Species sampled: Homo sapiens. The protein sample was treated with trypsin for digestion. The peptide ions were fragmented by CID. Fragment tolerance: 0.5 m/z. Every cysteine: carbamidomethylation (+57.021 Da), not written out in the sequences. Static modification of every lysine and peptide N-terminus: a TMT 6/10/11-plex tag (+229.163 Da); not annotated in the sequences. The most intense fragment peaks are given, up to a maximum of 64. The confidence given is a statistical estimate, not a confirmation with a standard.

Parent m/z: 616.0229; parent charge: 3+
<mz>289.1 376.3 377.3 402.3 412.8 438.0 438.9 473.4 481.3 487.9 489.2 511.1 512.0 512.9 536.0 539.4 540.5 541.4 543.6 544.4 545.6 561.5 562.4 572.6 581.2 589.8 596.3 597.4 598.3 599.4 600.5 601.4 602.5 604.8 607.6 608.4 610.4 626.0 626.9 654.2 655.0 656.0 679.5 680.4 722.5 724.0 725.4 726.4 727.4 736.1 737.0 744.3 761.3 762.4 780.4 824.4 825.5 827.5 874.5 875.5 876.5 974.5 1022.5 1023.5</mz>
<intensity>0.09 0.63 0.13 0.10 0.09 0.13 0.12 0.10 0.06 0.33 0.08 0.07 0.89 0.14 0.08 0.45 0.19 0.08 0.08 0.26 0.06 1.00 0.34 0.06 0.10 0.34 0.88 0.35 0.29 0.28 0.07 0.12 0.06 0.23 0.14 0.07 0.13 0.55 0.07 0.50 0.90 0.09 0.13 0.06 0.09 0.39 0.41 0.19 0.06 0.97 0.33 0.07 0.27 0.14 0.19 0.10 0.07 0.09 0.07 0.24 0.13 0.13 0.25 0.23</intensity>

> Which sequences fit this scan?
IGSFQLFVEGYK, 0.99

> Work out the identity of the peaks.
376.3 y1 +K
539.4 y2 +Y
596.3 y3 +G
725.4 y4 +E
824.4 y5 +V
412.8 y5++
724.0 y10++
875.5 b6
1022.5 b7 +F
512.0 b7++
561.5 b8++ +V
626.0 b9++ +E
654.2 b10++ +G
736.1 b11++ +Y
377.3 y1 isotope
540.5 y2 isotope
597.4 y3 isotope
726.4 y4 isotope
825.5 y5 isotope
876.5 b6 isotope

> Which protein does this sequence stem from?
Phosphatidylinositol 4-kinase type 2-beta (PI4K2B, Q8TCG2), residues 253 to 264.

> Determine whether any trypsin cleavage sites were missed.
Zero missed sites.